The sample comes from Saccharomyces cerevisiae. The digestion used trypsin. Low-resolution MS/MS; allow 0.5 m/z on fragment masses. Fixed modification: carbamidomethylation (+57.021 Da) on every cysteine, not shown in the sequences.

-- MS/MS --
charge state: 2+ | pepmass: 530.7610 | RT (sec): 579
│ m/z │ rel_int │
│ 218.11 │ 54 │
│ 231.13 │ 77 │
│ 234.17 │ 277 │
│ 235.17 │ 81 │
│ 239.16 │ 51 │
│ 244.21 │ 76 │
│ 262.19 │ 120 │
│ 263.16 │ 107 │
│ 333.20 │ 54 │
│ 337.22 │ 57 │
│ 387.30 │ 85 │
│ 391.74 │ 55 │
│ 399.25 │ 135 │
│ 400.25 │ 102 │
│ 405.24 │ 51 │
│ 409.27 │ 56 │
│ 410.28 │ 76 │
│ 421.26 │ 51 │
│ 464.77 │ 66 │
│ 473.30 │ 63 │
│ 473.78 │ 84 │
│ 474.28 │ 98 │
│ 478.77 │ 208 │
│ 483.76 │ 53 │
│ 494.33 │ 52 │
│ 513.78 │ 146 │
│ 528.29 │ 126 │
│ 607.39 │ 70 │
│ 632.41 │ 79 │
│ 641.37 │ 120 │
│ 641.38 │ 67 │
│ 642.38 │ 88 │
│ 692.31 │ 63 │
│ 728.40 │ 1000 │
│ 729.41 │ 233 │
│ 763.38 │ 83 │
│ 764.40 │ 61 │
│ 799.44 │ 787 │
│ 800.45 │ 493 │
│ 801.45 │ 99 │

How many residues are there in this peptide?
It has 9 residues.

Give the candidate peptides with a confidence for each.
NFASLEHSR (99%)

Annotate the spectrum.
{"234.17": "a2", "262.19": "y2 or b2", "333.20": "b3", "399.25": "y3", "473.78": "y8^2", "528.29": "y4", "641.37": "y5", "728.40": "y6", "729.41": "y6+i", "799.44": "y7", "800.45": "y7+i"}

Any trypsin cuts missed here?
None.

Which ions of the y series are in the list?
y3, y4, y5, y6, y7 and y8.